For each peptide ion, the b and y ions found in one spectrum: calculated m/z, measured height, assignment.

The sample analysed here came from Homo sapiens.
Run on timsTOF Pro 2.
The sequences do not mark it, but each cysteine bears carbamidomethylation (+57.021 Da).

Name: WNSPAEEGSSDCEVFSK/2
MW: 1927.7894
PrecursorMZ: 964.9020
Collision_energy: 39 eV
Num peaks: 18
234.145 77 y2
301.130 54 b2
381.213 100 y3
388.162 51 b3
480.282 51 y4
609.324 52 y5
685.294 97 b6
769.355 93 y6
814.337 47 b7
884.382 23 y7
958.390 51 b9
1045.422 14 b10
1115.467 34 y10
1244.510 62 y11
1373.552 60 y12
1444.590 23 y13
1541.642 25 y14
1628.674 40 y15

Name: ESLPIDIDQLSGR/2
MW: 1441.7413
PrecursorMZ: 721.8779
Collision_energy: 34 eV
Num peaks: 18
217.082 100 b2
232.140 89 y2
319.172 94 y3
330.166 81 b3
427.219 87 b4
432.257 81 y4
540.303 74 b5
560.315 93 y5
655.330 66 b6
675.342 86 y6
768.414 10 b7
788.426 72 y7
883.441 45 b8
903.453 83 y8
1011.499 42 b9
1016.537 11 y9
1113.590 60 y10
1211.615 66 b11

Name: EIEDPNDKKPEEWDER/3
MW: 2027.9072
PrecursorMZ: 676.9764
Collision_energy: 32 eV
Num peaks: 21
243.134 35 b2
304.162 51 y2
372.177 40 b3
480.707 72 y7²⁺
487.203 8 b4
605.268 19 y4
608.801 39 y9²⁺
666.315 36 y10²⁺
723.336 44 y11²⁺
734.310 28 y5
771.863 47 y12²⁺
813.326 33 b7
829.376 59 y13²⁺
863.353 24 y6
863.384 89 b14²⁺
893.898 100 y14²⁺
927.905 26 b15²⁺
941.421 25 b8
960.406 28 y7
1069.516 6 b9
1088.501 30 y8

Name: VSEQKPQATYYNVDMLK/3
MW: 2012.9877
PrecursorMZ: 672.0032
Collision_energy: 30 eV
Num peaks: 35
360.191 27 y6²⁺
391.237 63 y3
441.723 24 y7²⁺
444.209 17 b4
485.254 100 b9²⁺
506.264 34 y4
523.255 30 y8²⁺
566.785 36 b10²⁺
573.779 24 y9²⁺
605.333 15 y5
609.297 36 y10²⁺
648.317 41 b11²⁺
669.357 11 b6
673.326 39 y11²⁺
705.338 27 b12²⁺
719.376 42 y6
721.853 21 y12²⁺
754.873 19 b13²⁺
785.900 21 y13²⁺
797.415 25 b7
812.386 25 b14²⁺
849.930 39 y14²⁺
868.452 24 b8
877.906 19 b15²⁺
882.439 30 y7
914.451 28 y15²⁺
934.448 24 b16²⁺
957.967 57 y16²⁺
969.500 14 b9
1045.502 27 y8
1132.563 12 b10
1146.550 24 y9
1217.587 9 y10
1295.627 4 b11
1442.698 11 y12